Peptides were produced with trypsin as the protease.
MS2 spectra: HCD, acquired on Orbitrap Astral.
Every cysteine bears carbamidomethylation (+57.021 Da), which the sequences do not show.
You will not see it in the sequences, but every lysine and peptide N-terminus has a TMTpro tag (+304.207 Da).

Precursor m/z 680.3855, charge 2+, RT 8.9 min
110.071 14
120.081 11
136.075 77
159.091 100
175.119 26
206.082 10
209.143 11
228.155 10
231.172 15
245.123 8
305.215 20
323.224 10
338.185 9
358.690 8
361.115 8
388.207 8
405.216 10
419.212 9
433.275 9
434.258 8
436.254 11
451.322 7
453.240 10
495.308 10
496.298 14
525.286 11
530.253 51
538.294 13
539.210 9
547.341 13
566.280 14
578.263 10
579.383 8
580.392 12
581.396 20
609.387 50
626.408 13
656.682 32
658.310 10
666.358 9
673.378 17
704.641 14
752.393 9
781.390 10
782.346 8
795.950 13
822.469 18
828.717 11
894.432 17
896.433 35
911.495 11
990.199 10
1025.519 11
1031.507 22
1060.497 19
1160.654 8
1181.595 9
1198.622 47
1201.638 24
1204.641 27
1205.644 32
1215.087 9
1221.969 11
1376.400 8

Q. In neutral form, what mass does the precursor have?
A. It is 1358.756 Da, since (m/z − 1.00728) × 2 gives that value.

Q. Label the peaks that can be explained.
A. 175.12 -> y(1) +R | 538.29 -> y(4) +YIS | 666.36 -> y(5) +Q | 434.26 -> b(1) +E | 547.34 -> b(2) +L | 822.47 -> b(4) +FQ | 245.12 -> y(2)-NH3 | 120.08 -> Imm-F | 136.08 -> Imm-Y | 305.22 -> tag ion

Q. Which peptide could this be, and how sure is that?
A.
1. ELFQYISR: high

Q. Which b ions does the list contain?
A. b1, b2 and b4.